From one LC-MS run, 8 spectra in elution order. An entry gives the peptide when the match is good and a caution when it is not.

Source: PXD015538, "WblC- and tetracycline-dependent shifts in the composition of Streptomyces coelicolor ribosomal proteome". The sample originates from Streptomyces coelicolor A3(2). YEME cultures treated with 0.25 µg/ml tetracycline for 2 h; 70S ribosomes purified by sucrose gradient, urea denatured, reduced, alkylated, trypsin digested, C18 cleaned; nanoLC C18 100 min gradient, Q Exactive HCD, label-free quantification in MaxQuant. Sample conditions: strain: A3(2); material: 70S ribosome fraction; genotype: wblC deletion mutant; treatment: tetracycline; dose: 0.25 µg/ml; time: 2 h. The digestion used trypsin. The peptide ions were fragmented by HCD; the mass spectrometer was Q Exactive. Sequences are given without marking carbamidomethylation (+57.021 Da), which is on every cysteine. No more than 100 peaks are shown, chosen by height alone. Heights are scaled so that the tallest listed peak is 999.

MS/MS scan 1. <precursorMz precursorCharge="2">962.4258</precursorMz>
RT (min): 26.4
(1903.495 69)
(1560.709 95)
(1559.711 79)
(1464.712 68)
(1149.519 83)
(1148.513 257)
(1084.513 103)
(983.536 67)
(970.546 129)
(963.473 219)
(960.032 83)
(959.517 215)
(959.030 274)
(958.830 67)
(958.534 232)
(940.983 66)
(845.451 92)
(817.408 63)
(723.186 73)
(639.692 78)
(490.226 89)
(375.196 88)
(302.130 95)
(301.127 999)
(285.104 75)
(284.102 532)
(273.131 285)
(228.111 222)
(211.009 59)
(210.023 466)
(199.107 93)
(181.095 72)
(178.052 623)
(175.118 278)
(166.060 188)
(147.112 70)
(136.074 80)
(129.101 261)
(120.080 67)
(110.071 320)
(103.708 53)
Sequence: YHPTYNPSVM[Oxidation]EVDAER
ID confidence: fairly confident, 90%
Molecular formula: C83H122N22O29S
Observed mass: 1922.837 Da
Order not fixed by the main ion series: Y1-H2, P3-N6, P7-V12, A14-E15
Marked peaks: 301.127 b2, 110.071 immonium H, 273.131 a2, 175.118 y1, 1148.513 y10, 1084.513 y10-CH4SO, 302.130 b2 isotope, 490.226 y4, 375.196 y3, 1149.519 y10 isotope, 136.074 immonium Y

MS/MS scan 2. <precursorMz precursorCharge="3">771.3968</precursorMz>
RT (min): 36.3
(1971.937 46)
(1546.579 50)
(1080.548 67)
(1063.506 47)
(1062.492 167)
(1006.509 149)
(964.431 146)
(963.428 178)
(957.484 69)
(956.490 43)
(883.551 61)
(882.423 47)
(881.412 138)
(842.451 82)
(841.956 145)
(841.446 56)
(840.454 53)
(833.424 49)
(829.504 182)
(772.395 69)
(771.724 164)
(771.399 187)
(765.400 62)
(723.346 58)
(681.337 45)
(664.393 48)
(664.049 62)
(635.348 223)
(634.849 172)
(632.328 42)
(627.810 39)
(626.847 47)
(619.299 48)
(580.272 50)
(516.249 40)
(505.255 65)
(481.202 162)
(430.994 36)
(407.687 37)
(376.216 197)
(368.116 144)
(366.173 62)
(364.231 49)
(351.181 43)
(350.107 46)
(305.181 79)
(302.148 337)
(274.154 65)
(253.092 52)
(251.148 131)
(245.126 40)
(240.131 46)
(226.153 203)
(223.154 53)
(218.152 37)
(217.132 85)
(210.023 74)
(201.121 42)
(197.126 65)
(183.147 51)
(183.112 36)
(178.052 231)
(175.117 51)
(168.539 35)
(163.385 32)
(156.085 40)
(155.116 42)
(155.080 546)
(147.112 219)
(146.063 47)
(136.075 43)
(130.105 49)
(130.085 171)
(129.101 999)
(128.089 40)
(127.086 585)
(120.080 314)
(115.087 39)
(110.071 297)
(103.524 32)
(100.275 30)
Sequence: GPFVDDHLIKKVDTQNEAGTK
ID confidence: confident, 99%
Molecular formula: C101H162N28O34
Observed mass: 2311.169 Da
Order not fixed by the main ion series: G1-P2, H7-L8, I9-K11, D13-Q15, G19-T20
Marked peaks: 129.101 y1-H2O, 127.086 a2, 155.080 b2, 302.148 b3, 120.080 immonium F, 110.071 immonium H, 147.112 y1, 376.216 y4, 771.399 p 3+, 963.428 y9, 130.085 y1-NH3, 1062.492 y10, 481.202 int(DDHL), 964.431 y9 isotope, 368.116 int(DDH), 881.412 b8, 251.148 int(HL), 217.132 int(PF-CO), 305.181 y3, 274.154 a3, 505.255 y5, 765.400 p-H2O 3+, 366.173 int(DHL), 841.446 y15 2+, 223.154 int(HL-CO), 253.092 int(DH), 364.231 int(HLI), 130.105 y1-H2O isotope, 619.299 y6, 882.423 b8 isotope, 956.490 y17 2+, 516.249 b5, 156.085 b2 isotope, 245.126 int(PF), 128.089 a2 isotope

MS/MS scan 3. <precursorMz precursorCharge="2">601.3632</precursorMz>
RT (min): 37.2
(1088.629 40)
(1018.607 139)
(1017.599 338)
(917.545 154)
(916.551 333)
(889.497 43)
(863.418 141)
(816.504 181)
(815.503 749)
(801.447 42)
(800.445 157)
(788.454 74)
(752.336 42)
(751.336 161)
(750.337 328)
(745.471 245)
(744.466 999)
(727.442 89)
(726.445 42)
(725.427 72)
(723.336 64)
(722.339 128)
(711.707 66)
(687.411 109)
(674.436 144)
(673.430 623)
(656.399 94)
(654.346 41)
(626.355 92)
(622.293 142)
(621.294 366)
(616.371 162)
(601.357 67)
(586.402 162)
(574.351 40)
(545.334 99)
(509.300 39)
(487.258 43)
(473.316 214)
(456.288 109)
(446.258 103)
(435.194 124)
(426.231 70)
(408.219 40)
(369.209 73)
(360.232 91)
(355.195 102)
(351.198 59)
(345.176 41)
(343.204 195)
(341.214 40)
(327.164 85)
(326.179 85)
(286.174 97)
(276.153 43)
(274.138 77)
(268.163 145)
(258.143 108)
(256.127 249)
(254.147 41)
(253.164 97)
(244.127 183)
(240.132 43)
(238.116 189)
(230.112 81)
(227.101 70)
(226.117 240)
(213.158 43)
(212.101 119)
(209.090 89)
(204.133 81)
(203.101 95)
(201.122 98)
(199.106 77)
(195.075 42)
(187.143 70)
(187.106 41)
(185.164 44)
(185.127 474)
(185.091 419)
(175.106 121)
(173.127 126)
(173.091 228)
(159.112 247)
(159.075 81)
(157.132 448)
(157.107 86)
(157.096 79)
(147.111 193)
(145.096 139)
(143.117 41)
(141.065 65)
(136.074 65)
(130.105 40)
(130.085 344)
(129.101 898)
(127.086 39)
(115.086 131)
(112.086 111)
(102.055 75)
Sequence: LATTAASILRGK
ID confidence: confident, 99%
Molecular formula: C52H96N16O16
Observed mass: 1200.712 Da
Order not fixed by the main ion series: none
Marked peaks: 744.466 y7, 129.101 y1-H2O, 815.503 y8, 673.430 y6, 185.127 b2, 157.132 a2, 185.091 int(TT-H2O), 130.085 y1-NH3, 1017.599 y10, 916.551 y9, 256.127 int(ATT-H2O), 745.471 y7 isotope, 226.117 int(TAA-H2O), 173.091 int(AT), 473.316 y4, 343.204 y3-NH3, 147.111 y1, 244.127 int(TAA), 816.504 y8 isotope, 586.402 y5, 268.163 b3-H2O, 674.436 y6 isotope, 1018.607 y10 isotope, 145.096 int(AT-CO), 173.127 int(SI-CO), 175.106 int(TT-CO), 212.101 int(AAS-H2O), 112.086 immonium R-NH3, 456.288 y4-NH3, 201.122 int(SI), 286.174 b3, 203.101 int(TT), 656.399 y6-NH3, 360.232 y3, 727.442 y7-NH3, 230.112 int(AAS), 204.133 y2, 159.075 int(AS), 274.138 int(ATT), 369.209 b4-H2O, 141.065 int(AS-H2O), 187.106 y2-NH3, 345.176 int(ATTA), 1088.629 y11, 130.105 y1-H2O isotope, 509.300 y10 2+

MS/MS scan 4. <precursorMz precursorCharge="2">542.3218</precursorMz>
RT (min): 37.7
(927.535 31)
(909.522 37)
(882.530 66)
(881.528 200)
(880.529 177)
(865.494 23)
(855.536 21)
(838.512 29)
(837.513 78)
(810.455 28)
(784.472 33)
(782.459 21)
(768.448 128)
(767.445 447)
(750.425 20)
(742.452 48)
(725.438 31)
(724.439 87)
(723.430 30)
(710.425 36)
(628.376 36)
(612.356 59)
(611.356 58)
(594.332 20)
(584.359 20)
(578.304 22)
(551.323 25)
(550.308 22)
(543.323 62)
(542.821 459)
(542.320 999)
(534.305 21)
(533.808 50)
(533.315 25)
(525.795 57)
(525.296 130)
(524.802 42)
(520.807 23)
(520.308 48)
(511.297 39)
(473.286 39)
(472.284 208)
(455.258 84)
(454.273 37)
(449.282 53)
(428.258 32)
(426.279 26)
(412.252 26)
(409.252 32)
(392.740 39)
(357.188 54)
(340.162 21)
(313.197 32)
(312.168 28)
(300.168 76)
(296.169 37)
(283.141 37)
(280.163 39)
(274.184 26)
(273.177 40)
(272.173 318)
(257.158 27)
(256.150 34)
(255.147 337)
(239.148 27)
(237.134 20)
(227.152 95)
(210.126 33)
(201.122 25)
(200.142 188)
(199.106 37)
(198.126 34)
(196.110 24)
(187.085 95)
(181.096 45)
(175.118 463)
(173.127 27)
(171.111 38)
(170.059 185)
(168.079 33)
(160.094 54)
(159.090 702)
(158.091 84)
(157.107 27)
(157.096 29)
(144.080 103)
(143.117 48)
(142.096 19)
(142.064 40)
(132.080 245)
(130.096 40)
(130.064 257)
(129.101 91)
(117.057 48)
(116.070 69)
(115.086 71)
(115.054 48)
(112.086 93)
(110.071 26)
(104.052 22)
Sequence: WLGVRPTVR
ID confidence: confident, 99%
Molecular formula: C50H82N16O11
Observed mass: 1082.629 Da
Order not fixed by the main ion series: V4-R5, P6-T7
Marked peaks: 542.320 p 2+, 159.090 immonium W, 175.118 y1, 542.821 p 2+ isotope, 767.445 y7-NH3, 272.173 a2, 472.284 y4, 881.528 a8, 880.529 y8-NH3, 768.448 y7-NH3 isotope, 112.086 immonium R-NH3, 129.101 int(GV-CO), 158.091 y1-NH3, 455.258 y4-NH3, 300.168 b2, 882.530 a8 isotope, 543.323 p 2+ 2nd isotope, 612.356 b5, 611.356 y5-NH3, 357.188 b3, 160.094 immonium W isotope, 449.282 y8 2+, 533.808 p-NH3 2+, 143.117 int(LG-CO), 181.096 int(PT-H2O), 273.177 a2 isotope, 473.286 y4 isotope, 392.740 y7 2+, 171.111 int(LG), 454.273 y4-H2O, 909.522 b8, 199.106 int(PT), 710.425 y6-NH3, 784.472 y7, 313.197 int(GVR), 157.096 int(GV), 810.455 b7, 257.158 y2-NH3, 173.127 int(TV-CO), 157.107 y1-H2O, 274.184 y2, 426.279 int(LGVR), 533.315 p-H2O 2+, 201.122 int(TV), 534.305 p-NH3 2+ isotope, 782.459 a7, 584.359 a5

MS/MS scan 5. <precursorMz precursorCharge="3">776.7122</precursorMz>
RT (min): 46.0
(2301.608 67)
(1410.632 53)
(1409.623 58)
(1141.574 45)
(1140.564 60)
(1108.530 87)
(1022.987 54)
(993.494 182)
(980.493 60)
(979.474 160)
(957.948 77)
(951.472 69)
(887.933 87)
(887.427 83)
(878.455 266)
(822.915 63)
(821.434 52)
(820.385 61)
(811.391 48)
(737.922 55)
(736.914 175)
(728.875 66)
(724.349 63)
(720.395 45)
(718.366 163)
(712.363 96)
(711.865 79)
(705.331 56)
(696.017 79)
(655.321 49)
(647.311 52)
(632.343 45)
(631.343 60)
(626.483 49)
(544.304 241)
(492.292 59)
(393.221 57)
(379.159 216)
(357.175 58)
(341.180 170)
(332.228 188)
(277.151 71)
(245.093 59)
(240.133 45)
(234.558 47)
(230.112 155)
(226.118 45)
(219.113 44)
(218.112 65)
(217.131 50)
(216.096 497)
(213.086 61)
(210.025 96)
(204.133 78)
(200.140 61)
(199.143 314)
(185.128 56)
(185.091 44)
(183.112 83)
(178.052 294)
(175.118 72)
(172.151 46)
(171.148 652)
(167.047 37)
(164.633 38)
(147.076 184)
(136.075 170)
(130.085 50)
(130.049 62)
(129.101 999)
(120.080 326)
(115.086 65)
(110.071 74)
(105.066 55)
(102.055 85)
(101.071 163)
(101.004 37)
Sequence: VVSQYLTQTAEEGGFSSPDKGK
ID confidence: fairly confident, 90%
Molecular formula: C101H158N26O37
Observed mass: 2327.115 Da
Order not fixed by the main ion series: S3-Q4, Y5-Q8, T9-E11, G13-F15, P18-D19, G21-K22
Marked peaks: 129.101 y1-H2O, 171.148 a2, 120.080 immonium F, 199.143 b2, 544.304 y5, 379.159 int(SQY), 332.228 y3, 341.180 int(PDK), 136.075 immonium Y, 718.366 y7, 101.071 immonium Q, 979.474 y10, 1108.530 y11, 102.055 immonium E, 204.133 y2, 957.948 y18 2+, 631.343 y6, 1409.623 y14, 705.331 y14 2+, 1410.632 y14 isotope, 130.085 y1-NH3, 172.151 a2 isotope, 632.343 y6 isotope

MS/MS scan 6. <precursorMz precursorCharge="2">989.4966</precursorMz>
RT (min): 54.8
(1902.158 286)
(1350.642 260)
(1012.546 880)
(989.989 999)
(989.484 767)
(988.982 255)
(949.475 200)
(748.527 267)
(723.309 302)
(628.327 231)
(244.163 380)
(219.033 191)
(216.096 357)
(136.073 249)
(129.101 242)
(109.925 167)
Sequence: DGRYGPYVTEVLPEGTPK
ID confidence: tentative, 60%
Observed mass: 1976.979 Da
Marked peaks: 244.163 y2, 1350.642 b12, 136.073 immonium Y, 129.101 y1-H2O, 628.327 y6

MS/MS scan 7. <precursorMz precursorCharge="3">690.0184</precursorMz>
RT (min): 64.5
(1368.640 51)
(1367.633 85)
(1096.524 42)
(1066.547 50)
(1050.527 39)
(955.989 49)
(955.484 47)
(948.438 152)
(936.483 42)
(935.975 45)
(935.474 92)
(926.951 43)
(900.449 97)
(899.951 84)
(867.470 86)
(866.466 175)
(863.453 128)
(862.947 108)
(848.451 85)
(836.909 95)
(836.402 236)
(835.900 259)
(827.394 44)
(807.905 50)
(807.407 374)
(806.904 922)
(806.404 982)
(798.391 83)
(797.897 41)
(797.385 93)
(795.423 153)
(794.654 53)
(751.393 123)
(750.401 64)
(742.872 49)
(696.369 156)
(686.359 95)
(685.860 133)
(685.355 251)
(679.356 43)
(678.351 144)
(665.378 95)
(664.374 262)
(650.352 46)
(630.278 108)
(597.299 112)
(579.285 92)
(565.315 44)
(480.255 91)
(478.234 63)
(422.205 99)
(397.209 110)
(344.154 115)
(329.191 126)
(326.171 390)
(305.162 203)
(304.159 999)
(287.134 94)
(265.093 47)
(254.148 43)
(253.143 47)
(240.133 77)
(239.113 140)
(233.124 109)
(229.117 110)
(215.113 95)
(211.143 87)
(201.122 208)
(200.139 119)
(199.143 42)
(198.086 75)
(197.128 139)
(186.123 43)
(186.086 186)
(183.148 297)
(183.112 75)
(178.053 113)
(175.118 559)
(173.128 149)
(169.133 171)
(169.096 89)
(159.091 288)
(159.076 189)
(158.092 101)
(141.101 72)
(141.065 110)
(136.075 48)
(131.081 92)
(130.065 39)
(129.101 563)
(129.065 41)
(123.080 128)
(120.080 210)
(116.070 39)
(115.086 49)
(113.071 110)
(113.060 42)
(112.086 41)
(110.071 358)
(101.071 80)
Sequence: GTGQIPVYRESTDALSAFR
ID confidence: fairly confident, 90%
Molecular formula: C90H142N26O30
Observed mass: 2067.033 Da
Order not fixed by the main ion series: G1-T2, G3-Q4, P6-R9, E10-D13, A14-L15, S16-F18
Marked peaks: 806.404 y14 2+, 806.904 y14 2+ isotope, 175.118 y1, 807.407 y14 2+ 2nd isotope, 664.374 y6, 120.080 immonium F, 159.076 b2, 863.453 y15 2+ isotope, 344.154 b4, 141.065 b2-H2O, 862.947 y15 2+, 158.092 y1-NH3, 665.378 y6 isotope, 287.134 int(TGQ), 131.081 a2, 480.255 y4, 101.071 immonium Q, 198.086 b3-H2O, 807.905 y14 2+ 3rd isotope, 955.989 y17 2+ isotope, 136.075 immonium Y, 955.484 y17 2+, 1096.524 y10, 797.897 y14-NH3 2+, 112.086 immonium R-NH3

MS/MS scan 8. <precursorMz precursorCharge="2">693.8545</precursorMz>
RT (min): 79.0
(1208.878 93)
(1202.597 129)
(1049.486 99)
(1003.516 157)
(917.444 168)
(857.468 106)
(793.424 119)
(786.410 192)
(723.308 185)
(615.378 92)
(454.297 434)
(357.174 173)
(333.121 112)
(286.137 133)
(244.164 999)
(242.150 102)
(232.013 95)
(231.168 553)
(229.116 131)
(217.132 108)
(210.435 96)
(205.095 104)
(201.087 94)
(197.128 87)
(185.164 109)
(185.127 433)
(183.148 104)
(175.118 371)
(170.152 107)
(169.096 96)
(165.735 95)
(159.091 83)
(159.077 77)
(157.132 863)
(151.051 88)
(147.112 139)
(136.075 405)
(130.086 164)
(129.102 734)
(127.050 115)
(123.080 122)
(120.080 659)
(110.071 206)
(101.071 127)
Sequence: ALGDLMSNMPLPK
ID confidence: confident, 99%
Molecular formula: C60H103N15O18S2
Observed mass: 1385.694 Da
Order not fixed by the main ion series: A1-L2, S7-M9, P10-L11
Marked peaks: 244.164 y2, 157.132 a2, 129.102 y1-H2O, 454.297 y4, 185.127 b2, 786.410 y7, 357.174 b4, 917.444 y8, 130.086 y1-NH3, 147.112 y1, 286.137 int(LGD), 1202.597 y11, 333.121 int(MSN), 242.150 b3